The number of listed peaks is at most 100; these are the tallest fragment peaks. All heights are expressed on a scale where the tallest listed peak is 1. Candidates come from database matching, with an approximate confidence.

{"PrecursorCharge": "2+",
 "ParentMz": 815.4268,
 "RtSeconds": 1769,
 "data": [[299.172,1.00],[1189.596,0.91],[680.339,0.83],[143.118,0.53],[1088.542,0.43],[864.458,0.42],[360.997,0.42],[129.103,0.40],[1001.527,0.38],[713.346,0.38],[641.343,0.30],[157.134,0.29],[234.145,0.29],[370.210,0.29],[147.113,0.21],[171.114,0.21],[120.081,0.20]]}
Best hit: GIQAATSHALGQNFSK
Confidence: 0.99
PTMs: none
Chemical formula: C70H112N22O23
Calculated monoisotopic mass: 1628.8271 Da
Error: +7.3 ppm
Protein match: proline--tRNA ligase (proS, Q54Q07)
Location: 267-282
Species: Dictyostelium discoideum
Peak assignments: 120.081 [imm. F]; 129.103 [y1-H2O]; 143.118 [a2]; 147.113 [y1]; 171.114 [b2]; 234.145 [y2]; 299.172 [b3]; 370.210 [b4]; 680.339 [y6]; 864.458 [y8]; 1001.527 [y9]; 1088.542 [y10]; 1189.596 [y11]

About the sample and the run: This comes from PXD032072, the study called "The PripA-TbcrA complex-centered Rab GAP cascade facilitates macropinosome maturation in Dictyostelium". The sample comes from Dictyostelium discoideum. The study identifies the PripA-TbcrA complex acting as a Rab GAP cascade during macropinosome maturation in Dictyostelium. Proteins bound to PripA-GFP were pulled down with anti-GFP beads, separated by SDS-PAGE, and each lane was cut into three slices for LC-MS/MS. Proteolysis: trypsin. Measured on Q Exactive (HCD).